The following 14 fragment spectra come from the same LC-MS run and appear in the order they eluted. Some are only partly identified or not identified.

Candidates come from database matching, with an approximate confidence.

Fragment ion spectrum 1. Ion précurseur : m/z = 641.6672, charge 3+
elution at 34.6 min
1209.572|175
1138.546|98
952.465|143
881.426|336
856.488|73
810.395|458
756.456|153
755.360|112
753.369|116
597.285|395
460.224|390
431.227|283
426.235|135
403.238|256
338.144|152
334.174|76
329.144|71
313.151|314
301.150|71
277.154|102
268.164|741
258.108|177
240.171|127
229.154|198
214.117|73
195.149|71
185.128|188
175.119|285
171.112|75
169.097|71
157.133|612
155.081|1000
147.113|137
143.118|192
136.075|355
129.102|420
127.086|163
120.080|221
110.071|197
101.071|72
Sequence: AIPGLYAAGEVAGGVHGNNR
Confidence in the match: highly likely, 90%
Could also be: none
Matched peaks: 268.164 internal-IPG; 157.133 a2; 810.395 y8; 597.285 y5; 460.224 y4; 136.075 Imm-Y; 881.426 y9; 175.119 y1; 431.227 internal-PGLY; 110.071 Imm-H; 185.128 b2; 258.108 internal-AGE; 753.369 y7; 334.174 internal-GLY; 214.117 internal-GGV; 329.144 internal-AAGE

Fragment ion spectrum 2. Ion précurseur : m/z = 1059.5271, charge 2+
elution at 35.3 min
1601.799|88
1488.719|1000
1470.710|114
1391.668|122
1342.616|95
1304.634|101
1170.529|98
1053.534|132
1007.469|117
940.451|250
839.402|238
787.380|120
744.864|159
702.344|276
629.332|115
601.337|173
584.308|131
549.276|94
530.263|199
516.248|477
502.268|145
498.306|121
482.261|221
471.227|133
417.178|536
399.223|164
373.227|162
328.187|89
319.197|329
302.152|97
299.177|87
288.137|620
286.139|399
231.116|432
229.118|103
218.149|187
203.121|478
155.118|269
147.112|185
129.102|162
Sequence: VMGLDLPSGGHLTHGYYTAK via the M+1 peak
Confidence in the match: almost certain, 99%
Could also be: none
Matched peaks: 1488.719 y14; 288.137 b3; 417.178 internal-MGLD; 203.121 a2; 516.248 b5; 231.116 b2; 286.139 internal-GLD; 319.197 y3; 702.344 y6; 940.451 y8; 839.402 y7; 482.261 y4; 218.149 y2; 147.112 y1; 601.337 a6; 399.223 internal-GLDL; 129.102 y1-H2O; 744.864 y14^2; 1053.534 y9; 1391.668 y13; 629.332 b6; 1470.710 y14-H2O; 229.118 internal-LD; 1304.634 y12; 302.152 internal-MGL; 549.276 internal-PSGGHL; 1601.799 y15

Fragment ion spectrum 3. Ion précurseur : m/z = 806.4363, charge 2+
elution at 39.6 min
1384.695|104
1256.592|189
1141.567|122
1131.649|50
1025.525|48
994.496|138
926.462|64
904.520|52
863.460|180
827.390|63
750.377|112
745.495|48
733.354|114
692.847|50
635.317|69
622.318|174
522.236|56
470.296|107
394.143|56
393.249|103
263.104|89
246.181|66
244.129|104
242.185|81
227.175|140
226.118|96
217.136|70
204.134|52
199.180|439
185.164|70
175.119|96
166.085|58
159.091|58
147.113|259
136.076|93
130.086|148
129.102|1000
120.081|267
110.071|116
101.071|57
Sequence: IIKDFMIQGGDFVK via the M+1 peak
Confidence in the match: almost certain, 99%
Could also be: none
Matched peaks: 129.102 y1-H2O; 199.180 a2; 120.081 Imm-F; 147.113 y1; 1256.592 y11; 863.460 y8; 622.318 y6; 130.086 y1-NH3; 227.175 b2; 994.496 y9; 1141.567 y10; 733.354 y7-NH3; 750.377 y7; 470.296 b4; 1384.695 y12; 244.129 internal-KD; 393.249 y3; 263.104 internal-DF; 242.185 internal-IK; 246.181 y2; 101.071 Imm-Q; 522.236 internal-KDFM; 394.143 internal-DFM; 692.847 y12^2

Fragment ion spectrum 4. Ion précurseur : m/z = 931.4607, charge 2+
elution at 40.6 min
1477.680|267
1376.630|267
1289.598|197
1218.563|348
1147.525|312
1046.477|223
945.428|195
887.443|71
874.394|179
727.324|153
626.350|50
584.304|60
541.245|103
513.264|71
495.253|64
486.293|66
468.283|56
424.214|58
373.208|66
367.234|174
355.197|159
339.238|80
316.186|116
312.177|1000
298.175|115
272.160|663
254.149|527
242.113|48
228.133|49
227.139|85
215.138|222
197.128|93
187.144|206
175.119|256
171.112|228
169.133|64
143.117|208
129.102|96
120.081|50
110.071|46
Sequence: GITITSAATTAFWNN[Deamidated]HR
Confidence in the match: highly likely, 95%
Could also be: none
Matched peaks: 312.177 y2; 272.160 b3; 254.149 b3-H2O; 1218.563 y10; 1147.525 y9; 1477.680 y13; 1376.630 y12; 175.119 y1; 171.112 b2; 1046.477 y8; 215.138 internal-IT; 143.117 a2; 187.144 internal-IT-CO; 1289.598 y11; 945.428 y7; 874.394 y6; 367.234 b4-H2O; 727.324 y5; 316.186 internal-TIT; 298.175 internal-TIT-H2O; 541.245 y4; 197.128 internal-IT-H2O; 486.293 b5; 373.208 internal-ITSA; 468.283 b5-H2O; 120.081 Imm-F; 626.350 b7-H2O; 110.071 Imm-H

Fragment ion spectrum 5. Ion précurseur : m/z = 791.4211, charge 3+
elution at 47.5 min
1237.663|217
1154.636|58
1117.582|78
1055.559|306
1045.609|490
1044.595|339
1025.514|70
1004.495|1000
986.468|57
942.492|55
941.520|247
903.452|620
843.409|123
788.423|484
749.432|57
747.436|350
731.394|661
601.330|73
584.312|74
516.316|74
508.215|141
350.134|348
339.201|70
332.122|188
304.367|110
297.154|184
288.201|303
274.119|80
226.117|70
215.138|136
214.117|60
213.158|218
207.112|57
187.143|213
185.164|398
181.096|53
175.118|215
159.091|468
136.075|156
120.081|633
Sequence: LVYAHFPINVTITN[Deamidated]GGGTVEIR
Confidence in the match: almost certain, 99%
Could also be: none
Matched peaks: 1004.495 y10; 731.394 b6; 120.081 Imm-F; 903.452 y9; 788.423 y8; 185.164 a2; 1055.559 b9; 288.201 y2; 941.520 b8; 213.158 b2; 1237.663 b11-H2O; 175.118 y1; 187.143 internal-TI-CO; 136.075 Imm-Y; 215.138 internal-TI; 1117.582 y11; 516.316 y4; 584.312 b5; 214.117 internal-NV; 1154.636 b10

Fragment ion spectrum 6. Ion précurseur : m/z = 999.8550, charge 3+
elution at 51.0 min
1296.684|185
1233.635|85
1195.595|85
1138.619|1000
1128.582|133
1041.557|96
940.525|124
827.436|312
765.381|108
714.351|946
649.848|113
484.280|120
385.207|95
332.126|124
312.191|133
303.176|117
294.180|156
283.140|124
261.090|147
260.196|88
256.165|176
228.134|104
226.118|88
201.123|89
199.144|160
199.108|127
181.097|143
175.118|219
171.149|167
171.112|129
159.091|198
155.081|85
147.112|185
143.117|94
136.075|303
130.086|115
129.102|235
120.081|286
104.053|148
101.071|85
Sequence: VVGIDLGTTNSAVAAMEAGTPTIIPNAEGAR via the M+1 peak
Confidence in the match: highly likely, 90%
Could also be: none
Matched peaks: 1138.619 y11; 714.351 y7; 827.436 y8; 175.118 y1; 1296.684 y13; 256.165 b3; 171.149 a2; 199.144 b2; 294.180 internal-PTI-H2O; 104.053 Imm-M; 261.090 internal-ME; 181.097 internal-TP-H2O; 1128.582 b12; 312.191 internal-PTI; 171.112 internal-GI; 199.108 internal-TP; 940.525 y9; 332.126 internal-AME; 283.140 internal-PNA; 484.280 b5; 303.176 y3; 1041.557 y10; 385.207 internal-VGID; 143.117 internal-GI-CO

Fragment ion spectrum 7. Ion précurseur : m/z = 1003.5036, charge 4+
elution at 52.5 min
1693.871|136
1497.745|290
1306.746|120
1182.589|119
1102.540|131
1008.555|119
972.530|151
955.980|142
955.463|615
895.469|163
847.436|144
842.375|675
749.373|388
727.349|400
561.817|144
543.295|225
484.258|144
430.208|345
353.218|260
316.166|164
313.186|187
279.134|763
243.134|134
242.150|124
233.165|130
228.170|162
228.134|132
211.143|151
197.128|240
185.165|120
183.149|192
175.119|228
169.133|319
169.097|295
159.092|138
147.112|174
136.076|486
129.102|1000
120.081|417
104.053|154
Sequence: KVPLYEHIAALAGNSSEEMYLPVPAFNIIN[Deamidated]GGSHAGNK via the M+1 peak
Confidence in the match: highly likely, 90%
Could also be: none
Matched peaks: 129.102 y1-H2O; 842.375 y9; 955.463 y10; 136.076 Imm-Y; 120.081 Imm-F; 727.349 y8; 749.373 y15^2; 430.208 internal-PAFN; 169.133 internal-VP-CO; 169.097 internal-PA; 1497.745 y15; 197.128 internal-VP; 543.295 internal-PAFNI; 313.186 internal-ALAG; 147.112 y1; 316.166 internal-PAF; 895.469 y18-NH3^2; 228.170 b2; 104.053 Imm-M; 211.143 b2-NH3; 561.817 b10^2; 847.436 y17^2; 1693.871 y17; 228.134 internal-NI; 1102.540 b20^2; 242.150 internal-LAG; 1306.746 b12; 1182.589 y12

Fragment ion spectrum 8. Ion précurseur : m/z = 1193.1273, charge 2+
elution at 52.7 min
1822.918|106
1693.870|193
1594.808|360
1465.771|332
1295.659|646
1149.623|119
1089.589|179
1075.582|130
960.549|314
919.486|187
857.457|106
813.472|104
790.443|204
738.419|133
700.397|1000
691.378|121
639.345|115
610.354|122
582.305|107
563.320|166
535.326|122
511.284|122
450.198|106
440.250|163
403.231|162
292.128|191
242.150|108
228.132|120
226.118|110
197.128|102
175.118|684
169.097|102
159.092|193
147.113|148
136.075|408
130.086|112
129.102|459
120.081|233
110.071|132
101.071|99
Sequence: KLSAYQVEGIGYDFIPTVLDR via the M+1 peak
Confidence in the match: almost certain, 99%
Could also be: none
Matched peaks: 700.397 y6; 175.118 y1; 1295.659 y11; 136.075 Imm-Y; 1594.808 y14; 1465.771 y13; 960.549 y8; 120.081 Imm-F; 790.443 b7; 1693.870 y15; 292.128 internal-YQ; 919.486 b8; 1089.589 b10; 563.320 b5; 403.231 y3; 1075.582 y9; 535.326 a5; 691.378 b6; 228.132 internal-QV; 450.198 internal-SAYQ; 813.472 y7; 101.071 Imm-Q

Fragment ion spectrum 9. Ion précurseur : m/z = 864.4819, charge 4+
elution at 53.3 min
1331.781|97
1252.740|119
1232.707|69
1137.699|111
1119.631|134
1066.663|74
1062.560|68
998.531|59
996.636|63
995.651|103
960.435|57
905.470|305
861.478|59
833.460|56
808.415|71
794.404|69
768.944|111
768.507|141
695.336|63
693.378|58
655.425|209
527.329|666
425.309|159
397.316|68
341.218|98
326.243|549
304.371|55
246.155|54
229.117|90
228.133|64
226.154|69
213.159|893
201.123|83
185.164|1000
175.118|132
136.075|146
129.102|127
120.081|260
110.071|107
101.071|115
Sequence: VILVIDEVHTLVGAGGSGAEGGGIDAANLLKPALAR via the M+1 peak
Confidence in the match: highly likely, 90%
Could also be: none
Matched peaks: 185.164 a2; 213.159 b2; 527.329 y5; 326.243 b3; 655.425 y6; 425.309 b4; 768.507 y7; 1119.631 b10; 175.118 y1; 1252.740 y12; 768.944 y16^2; 1137.699 y11; 110.071 Imm-H; 995.651 y9; 341.218 internal-NLL; 1331.781 b12; 229.117 internal-ID; 201.123 internal-ID-CO; 1066.663 y10; 1232.707 b11; 226.154 internal-KP; 397.316 a4; 228.133 internal-NL; 833.460 y17^2; 246.155 y2

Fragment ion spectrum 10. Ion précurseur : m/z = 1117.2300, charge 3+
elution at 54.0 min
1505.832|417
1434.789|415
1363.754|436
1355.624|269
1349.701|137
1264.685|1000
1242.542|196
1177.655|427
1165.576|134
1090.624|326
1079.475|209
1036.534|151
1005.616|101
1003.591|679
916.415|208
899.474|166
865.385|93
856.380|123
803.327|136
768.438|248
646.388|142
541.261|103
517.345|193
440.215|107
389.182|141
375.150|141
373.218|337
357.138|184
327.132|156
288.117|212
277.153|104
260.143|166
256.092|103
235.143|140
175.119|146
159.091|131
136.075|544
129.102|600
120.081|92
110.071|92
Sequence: MKEGQNDIYYITGESIAAVSSSPFLETLRK via the M+2 peak
Confidence in the match: almost certain, 99%
Could also be: none
Matched peaks: 1264.685 y11; 1003.591 y8; 129.102 y1-H2O; 136.075 Imm-Y; 1363.754 y12; 1177.655 y10; 1505.832 y14; 1434.789 y13; 1090.624 y9; 1355.624 b11; 288.117 internal-TGE; 1079.475 b9; 916.415 b8; 1242.542 b10; 517.345 y4; 260.143 b2; 327.132 internal-YY; 646.388 y5; 375.150 internal-TGES; 389.182 b3; 803.327 b7; 856.380 b15-H2O^2; 440.215 internal-IYY; 277.153 internal-IY; 541.261 internal-YYIT; 865.385 b15^2; 120.081 Imm-F

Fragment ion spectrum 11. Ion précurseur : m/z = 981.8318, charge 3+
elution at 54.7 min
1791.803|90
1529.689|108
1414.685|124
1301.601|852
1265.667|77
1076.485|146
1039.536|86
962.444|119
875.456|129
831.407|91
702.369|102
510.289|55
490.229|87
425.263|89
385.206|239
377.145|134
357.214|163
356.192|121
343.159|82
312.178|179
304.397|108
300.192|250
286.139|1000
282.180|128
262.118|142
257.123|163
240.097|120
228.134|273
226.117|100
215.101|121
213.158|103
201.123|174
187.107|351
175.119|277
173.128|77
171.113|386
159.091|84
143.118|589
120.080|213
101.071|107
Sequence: GIDVQQVSLVINFDLPQNMENYLHR via the M+1 peak
Confidence in the match: more likely than not, 80%
Could also be: GIDVQQVSLVIN[Deamidated]FDLPQNMENYLHR - less likely, 20%
Matched peaks for the leading candidate: 286.139 b3; 1301.601 y10; 143.118 a2; 171.113 b2; 187.107 internal-VS; 175.119 y1; 228.134 internal-VQ; 300.192 internal-VSL; 385.206 b4; 120.080 Imm-F; 312.178 y2; 201.123 internal-SL; 257.123 internal-QQ; 357.214 a4; 1076.485 y8; 262.118 internal-NF; 377.145 internal-NFD; 282.180 internal-VSL-H2O; 1414.685 y11; 215.101 internal-DV; 356.192 internal-VQQ; 962.444 y7; 1529.689 y12; 101.071 Imm-Q; 213.158 internal-LV; 702.369 y5; 226.117 internal-PQ; 831.407 y6; 425.263 y3; 490.229 internal-INFD; 343.159 internal-DVQ; 173.128 internal-SL-CO

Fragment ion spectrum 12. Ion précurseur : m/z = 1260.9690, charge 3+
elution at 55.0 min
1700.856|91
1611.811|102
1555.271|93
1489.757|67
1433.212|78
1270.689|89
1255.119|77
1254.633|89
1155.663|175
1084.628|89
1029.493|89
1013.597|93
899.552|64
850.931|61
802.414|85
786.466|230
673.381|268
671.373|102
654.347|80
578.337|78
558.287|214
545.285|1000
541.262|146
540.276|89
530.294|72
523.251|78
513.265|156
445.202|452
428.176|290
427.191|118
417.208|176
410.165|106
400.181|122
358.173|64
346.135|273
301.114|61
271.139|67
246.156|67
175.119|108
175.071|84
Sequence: SSGNVILMIDEIHTLVGAGGDGGGGAMDAANILKPAMAR via the M+1 peak
Confidence in the match: almost certain, 99%
Could also be: none
Matched peaks: 545.285 y5; 445.202 b5; 428.176 b5-NH3; 346.135 b4; 673.381 y6; 786.466 y7; 558.287 b6; 417.208 a5; 1155.663 y11; 541.262 b6-NH3; 427.191 b5-H2O; 175.119 y1; 671.373 b7; 1611.811 y33^2; 1555.271 y32^2; 1013.597 y9; 1700.856 y18; 1084.628 y10; 540.276 b6-H2O; 1029.493 y23^2; 1270.689 y12; 1254.633 y27^2; 802.414 b8; 175.071 b2; 654.347 b7-NH3; 1433.212 y30^2; 578.337 y11^2; 530.294 a6; 271.139 internal-GNV; 246.156 y2; 1489.757 y31^2; 899.552 y8; 358.173 internal-SGNV; 850.931 y18^2; 301.114 internal-AGGD

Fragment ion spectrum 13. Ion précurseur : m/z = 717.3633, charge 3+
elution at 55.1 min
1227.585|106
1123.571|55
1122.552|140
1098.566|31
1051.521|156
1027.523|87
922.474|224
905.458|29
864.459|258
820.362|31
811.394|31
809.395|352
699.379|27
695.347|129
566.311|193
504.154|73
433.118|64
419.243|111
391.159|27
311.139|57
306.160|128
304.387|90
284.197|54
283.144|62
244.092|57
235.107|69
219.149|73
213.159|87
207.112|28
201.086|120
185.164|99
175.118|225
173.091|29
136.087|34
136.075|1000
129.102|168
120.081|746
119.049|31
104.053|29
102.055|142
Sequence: KFVADGVFYAELNEFLMR via the M+1 peak
Confidence in the match: almost certain, 99%
Could also be: none
Matched peaks: 136.075 Imm-Y; 120.081 Imm-F; 809.395 y6; 864.459 b8; 175.118 y1; 922.474 y7; 566.311 y4; 1051.521 y8; 102.055 Imm-E; 1122.552 y9; 695.347 y5; 306.160 y2; 201.086 internal-AE; 419.243 y3; 1227.585 b11; 1027.523 b9; 235.107 internal-YA; 283.144 internal-FY-CO; 244.092 internal-NE; 311.139 internal-FY; 1098.566 b10; 905.458 y7-NH3; 173.091 internal-AE-CO; 104.053 Imm-M; 207.112 internal-YA-CO; 391.159 internal-NEF; 699.379 b7-H2O

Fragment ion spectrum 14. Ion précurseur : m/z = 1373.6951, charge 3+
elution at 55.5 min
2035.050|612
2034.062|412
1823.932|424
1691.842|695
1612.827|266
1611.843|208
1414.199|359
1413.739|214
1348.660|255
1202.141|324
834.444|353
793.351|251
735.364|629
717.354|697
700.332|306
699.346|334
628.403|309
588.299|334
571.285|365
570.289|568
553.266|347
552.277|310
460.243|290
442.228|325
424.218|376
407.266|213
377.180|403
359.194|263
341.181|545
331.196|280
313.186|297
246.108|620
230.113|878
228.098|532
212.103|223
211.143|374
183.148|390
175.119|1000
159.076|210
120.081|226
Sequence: TGSITQFPILTMPN[Deamidated]DDITHPIPDLTGYITEGQIFVDR via the M+2 peak
Confidence in the match: highly likely, 85%
Could also be: something unlisted - less likely, 15%
Matched peaks: 175.119 y1; 230.113 internal-TQ; 717.354 b7-H2O; 1691.842 y30^2; 735.364 b7; 246.108 b3; 2035.050 y18 isotope; 570.289 b6-H2O; 341.181 b4-H2O; 228.098 b3-H2O; 1823.932 y16; 2034.062 y18; 377.180 internal-TQF; 183.148 internal-PI-CO; 211.143 internal-PI; 1414.199 y25^2; 834.444 y7; 699.346 y12^2; 588.299 b6; 442.228 b5-H2O; 460.243 b5; 331.196 a4; 359.194 b4; 120.081 Imm-F; 212.103 internal-TQ-H2O; 159.076 b2; 1611.843 y14

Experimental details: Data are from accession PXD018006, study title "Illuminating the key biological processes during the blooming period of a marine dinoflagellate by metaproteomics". The sample was sourced from Prorocentrum donghaiense. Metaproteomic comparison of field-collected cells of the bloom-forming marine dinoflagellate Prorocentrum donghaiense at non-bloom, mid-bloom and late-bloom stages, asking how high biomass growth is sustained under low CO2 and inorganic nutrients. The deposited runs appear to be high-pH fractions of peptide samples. Cleaved with trypsin. Instrument: Q Exactive HF (fragmentation by HCD).